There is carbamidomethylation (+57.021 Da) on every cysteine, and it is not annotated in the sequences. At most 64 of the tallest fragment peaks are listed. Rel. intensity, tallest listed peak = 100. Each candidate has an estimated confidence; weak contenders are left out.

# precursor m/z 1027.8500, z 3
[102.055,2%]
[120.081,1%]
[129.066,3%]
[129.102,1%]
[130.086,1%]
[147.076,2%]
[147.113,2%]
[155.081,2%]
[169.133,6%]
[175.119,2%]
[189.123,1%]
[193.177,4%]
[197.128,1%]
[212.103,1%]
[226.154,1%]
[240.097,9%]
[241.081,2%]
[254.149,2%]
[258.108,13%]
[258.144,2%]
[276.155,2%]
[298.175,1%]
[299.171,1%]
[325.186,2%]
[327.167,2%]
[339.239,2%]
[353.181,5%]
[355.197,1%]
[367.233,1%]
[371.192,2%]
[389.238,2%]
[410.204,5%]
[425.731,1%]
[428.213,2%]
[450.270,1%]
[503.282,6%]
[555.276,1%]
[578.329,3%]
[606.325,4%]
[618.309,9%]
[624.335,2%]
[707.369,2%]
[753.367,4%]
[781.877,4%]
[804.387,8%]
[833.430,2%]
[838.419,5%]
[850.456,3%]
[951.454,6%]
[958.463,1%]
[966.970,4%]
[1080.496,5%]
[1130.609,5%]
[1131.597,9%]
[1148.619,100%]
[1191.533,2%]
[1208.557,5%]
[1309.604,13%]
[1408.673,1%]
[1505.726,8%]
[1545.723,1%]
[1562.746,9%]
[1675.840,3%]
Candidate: [+42.0106]-SVTSTFSKLREQLGPVTQEFWDNLEK
Probability correct: 99%
Chemical formula: C138H213N35O45
Theoretical neutral mass: 3080.5455 Da
Share of listed intensity explained: 40%
Source protein: Apolipoprotein A-I (APOA1, P02647)
Protein's organism: Homo sapiens
Measured neutral mass: 3080.528 Da
Fragment annotation: 147.113 [y1 +K]; 276.155 [y2 +E]; 389.238 [y3 +L]; 503.282 [y4 +N]; 618.309 [y5 +D]; 804.387 [y6 +W]; 951.454 [y7 +F]; 1080.496 [y8 +E]; 1208.557 [y9 +Q]; 1309.604 [y10 +T]; 1408.673 [y11 +V]; 1505.726 [y12 +P]; 753.367 [y12²⁺]; 1562.746 [y13 +G]; 781.877 [y13²⁺]; 1675.840 [y14 +L]; 838.419 [y14²⁺]; 966.970 [y16²⁺ +EQ]; 129.102 [y1-H2O]; 130.086 [y1-NH3]; 258.144 [y2-H2O]; 1191.533 [y9-NH3]; 1545.723 [y13-NH3]; 958.463 [y16-NH3²⁺]; 102.055 [a1]; 254.149 [int(GPV)]; 298.175 [int(PVT)]; 299.171 [int(QLG)]; 353.181 [int(EQL-H2O)]; 355.197 [int(GPVT)]; 367.233 [int(LGPV)]; 371.192 [int(EQL)]; 428.213 [int(EQLG)]; 555.276 [int(PVTQE)]; 120.081 [immonium F]

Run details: The material is from Homo sapiens. Experimental condition: extract: depleted plasma, basic reversed-phase peptide fraction; fraction: 7. Fragmented by HCD.